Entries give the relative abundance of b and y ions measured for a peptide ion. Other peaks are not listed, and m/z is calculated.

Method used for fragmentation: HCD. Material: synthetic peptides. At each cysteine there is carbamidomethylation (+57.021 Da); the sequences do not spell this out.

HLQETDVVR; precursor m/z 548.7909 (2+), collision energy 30
[175.119,19] = y1
[251.150,100] = b2
[373.256,18] = y3
[379.209,7] = b3
[480.261,3] = y8²⁺
[508.251,6] = b4
[589.330,9] = y5
[718.373,21] = y6
[724.326,13] = b6
[846.432,99] = y7
[959.516,43] = y8

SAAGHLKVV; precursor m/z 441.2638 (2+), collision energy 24
[118.086,19] = y1
[159.076,42] = b2
[217.155,30] = y2
[230.114,11] = b3
[287.135,5] = b4
[298.200,4] = y5²⁺
[326.711,13] = y6²⁺
[333.190,15] = b7²⁺
[345.250,11] = y3
[362.229,59] = y7²⁺
[382.724,100] = b8²⁺
[397.748,16] = y8²⁺
[424.194,13] = b5
[458.334,10] = y4
[537.278,23] = b6
[595.393,10] = y5
[652.414,19] = y6
[665.373,52] = b7
[723.451,39] = y7
[764.441,28] = b8
[794.488,2] = y8

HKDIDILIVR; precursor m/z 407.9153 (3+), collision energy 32
[175.119,33] = y1
[191.098,1] = b3²⁺
[194.139,1] = y3²⁺
[247.640,1] = b4²⁺
[250.681,2] = y4²⁺
[266.161,11] = b2
[274.187,35] = y2
[305.153,18] = b5²⁺
[361.695,8] = b6²⁺
[381.188,9] = b3
[387.271,100] = y3
[418.237,1] = b7²⁺
[494.272,10] = b4
[500.355,82] = y4
[609.299,36] = b5
[613.440,14] = y5
[722.383,18] = b6
[728.466,3] = y6
[835.467,2] = b7

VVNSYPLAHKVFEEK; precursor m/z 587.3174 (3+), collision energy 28
[147.113,4] = y1
[199.144,24] = b2
[276.155,5] = y2
[313.187,3] = b3
[400.219,1] = b4
[405.198,1] = y3
[458.748,1] = y7²⁺
[494.267,1] = y8²⁺
[550.809,1] = y9²⁺
[552.266,3] = y4
[599.335,38] = y10²⁺
[651.335,4] = y5
[680.867,14] = y11²⁺
[724.383,20] = y12²⁺
[779.430,2] = y6
[781.404,100] = y13²⁺
[807.420,1] = b14²⁺
[830.938,16] = y14²⁺
[916.489,5] = y7
[987.526,4] = y8
[1100.610,2] = y9
[1197.663,18] = y10

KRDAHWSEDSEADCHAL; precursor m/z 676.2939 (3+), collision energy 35
[132.102,10] = y1
[203.139,9] = y2
[285.203,8] = b2
[304.667,57] = b5²⁺
[340.198,38] = y3
[397.706,73] = b6²⁺
[400.230,21] = b3
[441.222,59] = b7²⁺
[471.267,9] = b4
[500.229,36] = y4
[505.744,29] = b8²⁺
[563.257,53] = b9²⁺
[606.773,17] = b10²⁺
[608.326,100] = b5
[615.255,15] = y5
[671.295,37] = b11²⁺
[686.293,28] = y6
[706.813,28] = b12²⁺
[764.327,91] = b13²⁺
[794.406,19] = b6
[815.335,8] = y7
[844.342,73] = b14²⁺
[902.367,21] = y8
[1010.480,9] = b8
[1017.394,20] = y9
[1146.437,10] = y10
[1233.469,22] = y11

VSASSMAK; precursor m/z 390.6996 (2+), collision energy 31
[147.113,18] = y1
[187.108,19] = b2
[218.150,31] = y2
[349.190,17] = y3
[436.222,14] = y4
[523.254,28] = y5
[594.292,43] = y6
[681.324,100] = y7

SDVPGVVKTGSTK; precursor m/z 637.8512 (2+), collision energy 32
[147.113,2] = y1
[203.066,8] = b2
[248.160,1] = y2
[302.135,5] = b3
[335.193,1] = y3
[360.716,1] = y7²⁺
[392.214,1] = y4
[399.187,1] = b4
[410.250,1] = y8²⁺
[438.761,3] = y9²⁺
[456.209,1] = b5
[487.287,100] = y10²⁺
[493.262,4] = y5
[536.822,10] = y11²⁺
[555.277,1] = b6
[594.335,1] = y12²⁺
[621.357,6] = y6
[654.346,1] = b7
[720.425,9] = y7
[819.493,3] = y8
[876.515,9] = y9
[883.488,1] = b9
[973.568,35] = y10
[1027.542,1] = b11
[1072.636,1] = y11
[1128.589,1] = b12

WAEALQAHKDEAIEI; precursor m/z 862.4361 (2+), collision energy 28
[258.124,31] = b2
[261.145,7] = y2
[387.166,26] = b3
[458.203,19] = b4
[571.287,8] = b5
[640.307,11] = b11²⁺
[675.826,54] = b12²⁺
[732.367,87] = b13²⁺
[796.889,100] = b14²⁺
[817.430,9] = y7
[907.442,9] = b8
[954.489,13] = y8
[1025.526,9] = y9
[1153.585,16] = y10
[1279.607,9] = b11
[1350.644,21] = b12
[1463.728,8] = b13

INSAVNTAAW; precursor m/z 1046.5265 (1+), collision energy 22
[205.097,3] = y1
[228.134,6] = b2
[276.134,6] = y2
[315.166,11] = b3
[347.171,7] = y3
[386.203,30] = b4
[448.219,6] = y4
[485.272,45] = b5
[562.262,61] = y5
[599.315,41] = b6
[661.330,21] = y6
[700.362,50] = b7
[732.367,5] = y7
[771.400,85] = b8
[819.400,9] = y8
[842.437,100] = b9
[933.442,2] = y9

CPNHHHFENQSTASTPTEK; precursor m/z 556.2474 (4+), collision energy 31
[147.113,19] = y1
[237.632,13] = y4²⁺
[276.155,11] = y2
[377.203,10] = y3
[391.826,18] = b9³⁺
[392.159,14] = b6²⁺
[434.512,13] = b10³⁺
[474.256,100] = y4
[509.193,5] = b4
[530.214,18] = b8²⁺
[575.304,22] = y5
[587.236,74] = b9²⁺
[646.251,12] = b5
[651.265,59] = b10²⁺
[662.336,70] = y6
[694.781,12] = b11²⁺
[733.373,58] = y7
[783.310,10] = b6
[834.420,36] = y8

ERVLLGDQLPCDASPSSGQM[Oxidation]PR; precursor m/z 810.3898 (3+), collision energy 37
[175.119,7] = y1
[272.172,16] = y2
[286.151,9] = b2
[385.219,6] = b3
[392.222,2] = b7²⁺
[419.207,3] = y3
[438.206,11] = y8²⁺
[498.303,15] = b4
[604.287,5] = y5
[611.388,17] = b5
[668.409,10] = b6
[691.319,11] = y6
[778.351,19] = y7
[783.436,100] = b7
[875.404,44] = y8
[911.495,77] = b8
[962.436,16] = y9
[1024.579,44] = b9
[1033.473,9] = y10
[1148.500,7] = y11
[1308.531,4] = y12
[1396.689,7] = b12
[1405.583,6] = y13

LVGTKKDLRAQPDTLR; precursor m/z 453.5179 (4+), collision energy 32
[175.119,4] = y1
[213.160,5] = b2
[288.203,1] = y2
[301.169,2] = y5²⁺
[389.251,10] = y3
[438.249,1] = y11³⁺
[474.940,1] = b13³⁺
[478.767,1] = y8²⁺
[480.948,9] = y12³⁺
[504.278,2] = y4
[508.623,1] = b14³⁺
[514.630,6] = y13³⁺
[533.637,100] = y14³⁺
[535.309,57] = y9²⁺
[546.318,1] = b15³⁺
[566.660,61] = y15³⁺
[592.823,16] = y10²⁺
[601.330,5] = y5
[656.870,25] = y11²⁺
[711.907,1] = b13²⁺
[720.918,6] = y12²⁺
[729.389,1] = y6
[762.431,1] = b14²⁺
[771.442,1] = y13²⁺
[799.952,2] = y14²⁺